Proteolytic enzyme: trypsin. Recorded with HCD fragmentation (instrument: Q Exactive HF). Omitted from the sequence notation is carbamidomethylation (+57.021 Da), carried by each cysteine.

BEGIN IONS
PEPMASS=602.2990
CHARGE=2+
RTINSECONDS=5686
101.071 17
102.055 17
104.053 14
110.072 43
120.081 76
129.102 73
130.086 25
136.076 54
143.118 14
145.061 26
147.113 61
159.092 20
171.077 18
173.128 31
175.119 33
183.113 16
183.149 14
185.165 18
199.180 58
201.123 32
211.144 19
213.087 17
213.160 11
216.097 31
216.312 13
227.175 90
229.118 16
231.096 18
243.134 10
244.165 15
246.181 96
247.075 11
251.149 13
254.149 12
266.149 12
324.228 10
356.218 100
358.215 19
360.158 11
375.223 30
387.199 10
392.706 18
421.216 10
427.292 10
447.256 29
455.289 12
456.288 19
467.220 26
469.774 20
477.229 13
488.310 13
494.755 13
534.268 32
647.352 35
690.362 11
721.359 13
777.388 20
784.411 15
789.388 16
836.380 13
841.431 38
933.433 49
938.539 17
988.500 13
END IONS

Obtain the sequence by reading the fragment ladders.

Precursor neutral mass is 1202.583 Da (m/z 602.2990, charge state 2+).

y series (read from the C-terminus; start 19.018, water plus a proton):
y2 231.096: +212.078 = a gap consistent with D + P
y3 387.199: +156.103 = R
y4 534.268: +147.069 = F
y5 647.352: +113.084 = L/I
y6 784.411: +137.059 = H
y7 841.431: +57.020 = G
y8 988.500: +147.069 = F
The last y ion falls 215.09 short of MH+, which corresponds to a gap consistent with N + T, or Q + S

Reading the b ions from the N-terminus, with a proton (1.007) as the start:
b2 145.061: +144.054 = a gap consistent with G + S
b3 216.097: +71.036 = A

Putting the steps together: [gap 144.054]AFGHLFR[gap 212.078]. This is not a full sequence. Leu and Ile weigh the same, so both are written L.

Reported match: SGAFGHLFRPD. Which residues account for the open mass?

SG weighs 144.053, for the gap of 144.054.
PD weighs 212.080, for the gap of 212.078.
Total: 1202.583 Da calculated, 1202.583 Da from the precursor.

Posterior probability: 99%
Identified fragments:
y2 231.096
y3 387.199
y4 534.268
y5 647.352
y6 784.411
y6++ 392.706
y7 841.431
y7++ 421.216
y8 988.500
y8++ 494.755
b2 145.061
b3 216.097
y2-H2O 213.087
immonium H 110.072
immonium F 120.081